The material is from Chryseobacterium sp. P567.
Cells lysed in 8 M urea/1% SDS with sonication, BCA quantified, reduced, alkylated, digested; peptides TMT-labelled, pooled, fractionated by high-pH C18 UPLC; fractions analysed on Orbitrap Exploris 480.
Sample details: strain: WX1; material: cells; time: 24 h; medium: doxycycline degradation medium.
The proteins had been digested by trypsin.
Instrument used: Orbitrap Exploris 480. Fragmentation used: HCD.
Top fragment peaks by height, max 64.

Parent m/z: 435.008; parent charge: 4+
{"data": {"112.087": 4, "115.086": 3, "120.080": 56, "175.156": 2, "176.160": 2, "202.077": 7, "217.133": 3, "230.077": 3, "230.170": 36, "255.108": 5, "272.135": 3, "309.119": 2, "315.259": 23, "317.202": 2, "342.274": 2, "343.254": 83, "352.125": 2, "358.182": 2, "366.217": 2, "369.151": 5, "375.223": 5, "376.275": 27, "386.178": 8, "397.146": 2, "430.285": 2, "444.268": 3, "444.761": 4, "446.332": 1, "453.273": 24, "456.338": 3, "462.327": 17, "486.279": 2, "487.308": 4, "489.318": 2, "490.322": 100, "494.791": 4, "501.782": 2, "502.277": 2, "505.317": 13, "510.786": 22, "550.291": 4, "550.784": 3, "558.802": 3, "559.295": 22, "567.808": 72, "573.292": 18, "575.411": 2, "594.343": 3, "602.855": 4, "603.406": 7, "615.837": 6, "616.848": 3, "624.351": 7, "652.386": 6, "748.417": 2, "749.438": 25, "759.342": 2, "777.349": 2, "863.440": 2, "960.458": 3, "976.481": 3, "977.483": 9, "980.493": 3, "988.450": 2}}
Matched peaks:
112.087,R-NH3 immonium
120.080,F immonium
230.077,int ND
230.170,intact tag
272.135,int DR
315.259,a1
343.254,b1
366.217,y4-H2O^2
375.223,y4^2
376.275,y1
386.178,int NDR
444.268,y5-H2O^2
444.761,y5-NH3^2
453.273,y5^2
462.327,a2
486.279,b6-NH3^2
487.308,y2-H2O
490.322,b2
494.791,b6^2
501.782,y6-H2O^2
502.277,y6-NH3^2
505.317,y2
510.786,y6^2
558.802,y7-H2O^2
559.295,y7-NH3^2
567.808,y7^2
575.411,a3
603.406,b3
615.837,y8-NH3^2
616.848,b8^2
624.351,y8^2
652.386,y3
749.438,y4
Best candidate: (tmt)-LFLNDRPFEK(tmt), probability 0.99
Theoretical neutral mass: 1736.0027 Da | Bond coverage: 9 of 9 | Measured neutral mass: 1736.003 Da | Order not fixed by the main ion series: none